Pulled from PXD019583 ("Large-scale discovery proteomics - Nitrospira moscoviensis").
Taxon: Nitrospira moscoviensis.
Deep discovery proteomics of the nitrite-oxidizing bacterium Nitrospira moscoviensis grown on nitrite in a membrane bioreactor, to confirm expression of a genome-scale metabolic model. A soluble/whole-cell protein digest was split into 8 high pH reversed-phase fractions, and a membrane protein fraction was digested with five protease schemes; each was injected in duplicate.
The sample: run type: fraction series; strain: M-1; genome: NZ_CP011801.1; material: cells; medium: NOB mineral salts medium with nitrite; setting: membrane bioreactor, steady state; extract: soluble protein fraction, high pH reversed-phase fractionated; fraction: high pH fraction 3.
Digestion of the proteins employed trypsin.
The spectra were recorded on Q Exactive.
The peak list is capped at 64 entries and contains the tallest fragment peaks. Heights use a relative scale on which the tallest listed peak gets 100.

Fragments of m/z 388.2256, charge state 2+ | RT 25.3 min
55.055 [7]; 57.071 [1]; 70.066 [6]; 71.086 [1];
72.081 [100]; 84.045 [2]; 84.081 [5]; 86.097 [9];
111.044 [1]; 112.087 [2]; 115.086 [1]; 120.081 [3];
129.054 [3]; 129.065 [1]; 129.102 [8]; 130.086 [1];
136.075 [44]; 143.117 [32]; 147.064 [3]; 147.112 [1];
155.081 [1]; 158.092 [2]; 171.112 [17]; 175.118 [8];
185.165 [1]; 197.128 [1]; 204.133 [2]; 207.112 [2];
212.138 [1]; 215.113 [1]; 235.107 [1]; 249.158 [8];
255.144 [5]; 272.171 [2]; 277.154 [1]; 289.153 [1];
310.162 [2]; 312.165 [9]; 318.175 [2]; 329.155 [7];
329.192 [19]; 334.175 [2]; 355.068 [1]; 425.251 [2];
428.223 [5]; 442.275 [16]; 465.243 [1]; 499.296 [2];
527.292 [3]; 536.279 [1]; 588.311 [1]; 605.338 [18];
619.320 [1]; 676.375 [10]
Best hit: VAYLGPR
Probability correct: 0.99
PTMs: none; Share of listed intensity explained: 82%; Bonds covered: 6 of 6; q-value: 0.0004; Source protein: Bifunctional chorismate mutase/prephenate dehydratase (pheA, A0A0K2G777); Protein's organism: Nitrospira moscoviensis
Fragment matches: 175.118 (y1), 272.171 (y2), 329.192 (y3), 442.275 (y4), 605.338 (y5), 676.375 (y6), 171.112 (b2), 334.175 (b3), 158.092 (y1-NH3), 255.144 (y2-NH3), 312.165 (y3-NH3), 425.251 (y4-NH3), 588.311 (y5-NH3), 143.117 (a2), 155.081 (internal GP), 207.112 (internal AY-CO), 235.107 (internal AY), 249.158 (internal YL-CO), 277.154 (internal YL), 70.066 (imm(P)), 72.081 (imm(V)), 86.097 (imm(L/I)), 112.087 (imm(R-NH3)), 136.075 (imm(Y))
Apparently also in the isolation window: RGDVVVAFNGK (3+), giving 147.112 (y1), 204.133 (y2), 318.175 (y3), 329.155 (b3), 428.223 (b4), 465.243 (y4), 527.292 (b5), 536.279 (y5)